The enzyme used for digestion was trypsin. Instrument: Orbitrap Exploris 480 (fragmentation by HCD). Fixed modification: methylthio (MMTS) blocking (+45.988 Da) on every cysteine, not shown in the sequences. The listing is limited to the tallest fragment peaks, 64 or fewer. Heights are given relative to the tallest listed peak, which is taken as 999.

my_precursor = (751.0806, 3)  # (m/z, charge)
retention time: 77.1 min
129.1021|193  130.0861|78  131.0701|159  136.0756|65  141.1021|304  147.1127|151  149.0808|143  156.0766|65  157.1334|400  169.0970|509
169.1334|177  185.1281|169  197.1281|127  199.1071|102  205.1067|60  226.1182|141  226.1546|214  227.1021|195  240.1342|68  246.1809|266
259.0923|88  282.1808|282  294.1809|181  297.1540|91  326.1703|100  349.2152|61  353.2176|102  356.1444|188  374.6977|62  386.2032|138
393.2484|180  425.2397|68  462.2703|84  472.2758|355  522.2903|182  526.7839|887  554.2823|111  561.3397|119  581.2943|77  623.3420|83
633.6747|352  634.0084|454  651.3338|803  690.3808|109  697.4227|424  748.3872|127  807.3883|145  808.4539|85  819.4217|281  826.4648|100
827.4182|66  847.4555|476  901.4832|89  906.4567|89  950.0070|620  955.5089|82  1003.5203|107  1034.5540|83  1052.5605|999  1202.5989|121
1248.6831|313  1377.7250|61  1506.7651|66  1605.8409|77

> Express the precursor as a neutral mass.
Using (m/z − 1.00728) × 3, the mass is 2250.220 Da.

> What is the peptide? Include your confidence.
ALPAPPVVEEPVPEEPKPEVK - 0.99

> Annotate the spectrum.
y1-H2O	129.10
y1-NH3	130.09
int. PA-CO	141.10
y1	147.11
a2	157.13
int. PA	169.10
int. PV-CO	169.13
b2	185.13
int. PV	197.13
int. EP-CO	199.11
int. PK	226.15
int. EP	227.10
y2	246.18
int. EE	259.09
b3	282.18
int. PPV	294.18
int. EPV	326.17
y6^2	349.22
b4	353.22
int. EEP	356.14
int. PPVV	393.25
int. PVVE	425.24
int. PAPPV	462.27
y4	472.28
int. PPVVE	522.29
y9^2	526.78
int. PVVEE	554.28
int. PAPPVV	561.34
int. PEEPK	581.29
int. PPVVEE	651.33
y6	697.42
y7-H2O	808.45
y7	826.46
y16^2	901.48
y17^2	950.01
y8	955.51
b19^2	1003.52
y9-H2O	1034.55
y9	1052.56
y11	1248.68
y12	1377.73
y13	1506.77
y14	1605.84

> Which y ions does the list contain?
y1, y2, y4, y6, y7, y8, y9, y11, y12, y13, y14, y16 and y17.